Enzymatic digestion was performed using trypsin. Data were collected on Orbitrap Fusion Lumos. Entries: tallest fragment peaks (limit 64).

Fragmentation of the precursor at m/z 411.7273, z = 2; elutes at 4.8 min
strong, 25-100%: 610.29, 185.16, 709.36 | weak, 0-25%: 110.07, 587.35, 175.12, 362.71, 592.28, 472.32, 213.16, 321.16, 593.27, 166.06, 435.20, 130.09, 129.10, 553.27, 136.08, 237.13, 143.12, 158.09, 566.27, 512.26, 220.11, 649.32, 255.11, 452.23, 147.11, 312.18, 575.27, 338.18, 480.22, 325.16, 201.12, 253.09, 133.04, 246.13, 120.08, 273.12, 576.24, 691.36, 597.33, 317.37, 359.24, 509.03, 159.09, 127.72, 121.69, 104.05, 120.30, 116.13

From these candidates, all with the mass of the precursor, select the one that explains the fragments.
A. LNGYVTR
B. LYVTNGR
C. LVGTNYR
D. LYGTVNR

LVGTNYR, option C.

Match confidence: confident, 99%
Assigned peaks: 136.08 is Y immonium; 158.09 is y1-NH3; 175.12 is y1; 185.16 is a2; 213.16 is b2; 255.11 is internal-GTN-H2O; 273.12 is internal-GTN; 321.16 is y2-NH3; 338.18 is y2; 435.20 is y3-NH3; 452.23 is y3; 553.27 is y4; 592.28 is y5-H2O; 593.27 is y5-NH3; 610.29 is y5; 709.36 is y6